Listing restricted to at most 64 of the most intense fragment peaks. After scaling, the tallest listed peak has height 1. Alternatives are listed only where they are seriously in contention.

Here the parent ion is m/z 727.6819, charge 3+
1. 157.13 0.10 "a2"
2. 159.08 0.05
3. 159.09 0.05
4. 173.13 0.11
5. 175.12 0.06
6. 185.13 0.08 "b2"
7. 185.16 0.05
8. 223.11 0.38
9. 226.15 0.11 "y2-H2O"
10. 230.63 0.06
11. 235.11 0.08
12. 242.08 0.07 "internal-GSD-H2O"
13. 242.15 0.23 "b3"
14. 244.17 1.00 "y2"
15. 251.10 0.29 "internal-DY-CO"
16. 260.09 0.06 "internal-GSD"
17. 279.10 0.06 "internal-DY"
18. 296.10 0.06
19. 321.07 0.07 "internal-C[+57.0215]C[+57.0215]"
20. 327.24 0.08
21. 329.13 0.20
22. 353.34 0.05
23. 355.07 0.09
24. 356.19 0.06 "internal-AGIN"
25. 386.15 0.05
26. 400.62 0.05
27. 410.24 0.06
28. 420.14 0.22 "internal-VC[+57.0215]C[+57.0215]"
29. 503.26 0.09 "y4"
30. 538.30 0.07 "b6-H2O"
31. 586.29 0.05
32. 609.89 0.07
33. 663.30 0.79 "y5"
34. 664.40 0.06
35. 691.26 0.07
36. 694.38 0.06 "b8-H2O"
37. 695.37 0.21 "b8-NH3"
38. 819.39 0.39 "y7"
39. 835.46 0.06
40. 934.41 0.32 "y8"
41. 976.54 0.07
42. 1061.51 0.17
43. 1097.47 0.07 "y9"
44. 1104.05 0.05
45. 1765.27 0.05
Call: IAGINSVGLGSDYDGVC[+57.0215]C[+57.0215]VPK, 90%
Modified residues: carbamidomethylation on C17 and carbamidomethylation on C18; Formula: C92H149N25O32S2; Theoretical neutral mass: 2180.0242 Da; Precursor neutral mass: 2180.024 Da; Order taken from the database: I1-A2, I4-D12, G15-V16, C18-V19, P20-K21

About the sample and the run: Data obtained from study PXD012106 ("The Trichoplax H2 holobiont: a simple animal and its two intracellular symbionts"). Sampled organism(s): Trichoplax sp. H2. The sample: material: whole animals. The sample was digested using trypsin. Run on Q Exactive, fragmented with HCD.